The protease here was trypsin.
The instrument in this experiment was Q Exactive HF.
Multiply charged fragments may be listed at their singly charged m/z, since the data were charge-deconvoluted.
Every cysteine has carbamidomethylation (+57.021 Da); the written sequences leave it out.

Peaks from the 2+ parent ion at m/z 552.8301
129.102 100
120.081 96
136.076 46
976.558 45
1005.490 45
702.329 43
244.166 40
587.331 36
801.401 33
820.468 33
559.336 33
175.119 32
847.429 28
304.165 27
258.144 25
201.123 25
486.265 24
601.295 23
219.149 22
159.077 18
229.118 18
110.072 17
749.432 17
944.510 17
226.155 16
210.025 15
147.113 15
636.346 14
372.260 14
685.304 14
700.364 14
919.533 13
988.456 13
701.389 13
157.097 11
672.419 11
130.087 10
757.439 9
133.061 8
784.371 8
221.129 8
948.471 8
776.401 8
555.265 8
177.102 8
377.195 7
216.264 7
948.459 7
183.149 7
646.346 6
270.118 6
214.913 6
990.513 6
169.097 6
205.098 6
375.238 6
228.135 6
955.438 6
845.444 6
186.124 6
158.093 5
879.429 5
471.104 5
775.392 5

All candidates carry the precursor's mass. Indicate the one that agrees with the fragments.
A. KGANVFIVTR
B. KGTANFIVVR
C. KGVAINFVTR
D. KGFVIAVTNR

The answer is C.

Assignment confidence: 99%
Ion assignments: F immonium = 120.081 | y(1)-NH3 = 158.093 | b(2)-NH3 = 169.097 | y(1) = 175.119 | b(2) = 186.124 | b(5)-H2O 2+ = 226.155 | int. GVA = 228.135 | y(3) = 375.238 | y(5) = 636.346 | y(6) = 749.432 | y(7) = 820.468 | y(8) = 919.533 | y(9) = 976.558